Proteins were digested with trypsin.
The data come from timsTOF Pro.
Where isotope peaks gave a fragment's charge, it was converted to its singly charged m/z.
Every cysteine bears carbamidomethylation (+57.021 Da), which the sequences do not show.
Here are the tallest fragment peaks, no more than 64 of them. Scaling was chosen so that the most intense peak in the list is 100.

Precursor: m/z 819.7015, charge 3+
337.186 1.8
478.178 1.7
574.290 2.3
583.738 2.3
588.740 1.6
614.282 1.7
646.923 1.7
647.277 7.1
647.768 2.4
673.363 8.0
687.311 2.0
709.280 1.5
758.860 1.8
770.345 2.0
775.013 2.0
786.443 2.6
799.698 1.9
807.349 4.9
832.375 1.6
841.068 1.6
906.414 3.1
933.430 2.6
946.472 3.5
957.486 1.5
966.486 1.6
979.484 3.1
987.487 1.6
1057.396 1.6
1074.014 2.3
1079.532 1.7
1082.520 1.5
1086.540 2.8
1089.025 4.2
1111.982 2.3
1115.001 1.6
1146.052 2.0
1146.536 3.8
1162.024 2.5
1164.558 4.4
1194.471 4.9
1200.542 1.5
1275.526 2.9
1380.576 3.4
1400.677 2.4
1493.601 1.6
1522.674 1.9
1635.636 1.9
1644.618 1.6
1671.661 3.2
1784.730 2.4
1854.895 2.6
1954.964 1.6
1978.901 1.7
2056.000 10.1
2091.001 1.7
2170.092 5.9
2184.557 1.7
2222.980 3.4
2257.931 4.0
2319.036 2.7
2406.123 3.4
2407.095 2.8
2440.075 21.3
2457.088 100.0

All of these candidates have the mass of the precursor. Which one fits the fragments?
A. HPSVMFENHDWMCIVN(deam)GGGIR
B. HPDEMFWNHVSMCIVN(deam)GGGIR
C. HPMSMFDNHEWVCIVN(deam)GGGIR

Select B (HPDEMFWNHVSMCIVN(deam)GGGIR). The counts of b and y ions that match are 10 for A, 15 for B and 9 for C.

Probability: 85%
What each peak is:
337.186: y7^2
478.178: internal VSMC
574.290: y6
588.740: b9-H2O^2
647.277: b10^2
673.363: y7
786.443: y8
946.472: y9
1111.982: y19^2
1146.536: y11-H2O
1164.558: y11
1194.471: b9
1275.526: b10-H2O
1380.576: b11
1400.677: y13
1493.601: b12-H2O
1671.661: b13
1784.730: b14
1978.901: y17
2222.980: y19
2457.088: precursor